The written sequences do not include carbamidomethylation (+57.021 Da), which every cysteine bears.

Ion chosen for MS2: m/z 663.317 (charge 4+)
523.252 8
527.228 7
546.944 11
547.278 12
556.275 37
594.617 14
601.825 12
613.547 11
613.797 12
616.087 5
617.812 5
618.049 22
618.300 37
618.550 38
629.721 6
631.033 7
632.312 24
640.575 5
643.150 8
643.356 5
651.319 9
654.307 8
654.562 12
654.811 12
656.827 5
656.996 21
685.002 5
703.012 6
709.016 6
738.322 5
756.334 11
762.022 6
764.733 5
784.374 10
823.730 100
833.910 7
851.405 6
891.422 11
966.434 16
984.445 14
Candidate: AM(ox)LAKTGVHHYGGNNVDLGTACGKY
Reliability: high, 90%
Other candidates: none close
Molecular formula: C113H176N34O36S2; Monoisotopic mass: 2649.2428 Da; Explained intensity: 52%; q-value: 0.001; Protein: Ribosomal protein eL8/eL30/eS12/Gadd45 domain-containing protein (CHLRE_10g420750v5, A8ICT1); Protein's organism: Chlamydomonas reinhardtii; Precursor neutral mass: 2649.239 Da; Residues whose order the peaks leave open: A1-N15, G23-K24
Peak assignments: 823.73 b(24)³⁺, 556.28 b(16)³⁺, 632.31 b(18)³⁺, 966.43 y(9)-H2O, 984.45 y(9), 594.62 b(17)³⁺, 891.42 b(17)²⁺, 756.33 y(7), 784.37 b(15)²⁺, 651.32 b(19)³⁺, 523.25 b(15)³⁺, 833.91 b(16)²⁺, 527.23 y(4), 762.02 b(22)³⁺, 851.41 y(8)-H2O, 738.32 y(7)-H2O, 685.00 b(20)³⁺

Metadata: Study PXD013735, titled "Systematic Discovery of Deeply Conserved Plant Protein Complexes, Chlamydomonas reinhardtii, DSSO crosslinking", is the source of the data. Sampled organism(s): Chlamydomonas reinhardtii. Sample conditions: run type: fraction series; strain: UTEX 90; material: whole-cell native extract; treatment: DSSO crosslinking (0.5 mM, 1 hour); extract: size exclusion chromatography fraction of native extract; fraction: SEC fraction 6. The protein sample was treated with chymotrypsin for digestion. Fragment spectra were generated by CID and measured on Orbitrap Fusion Lumos.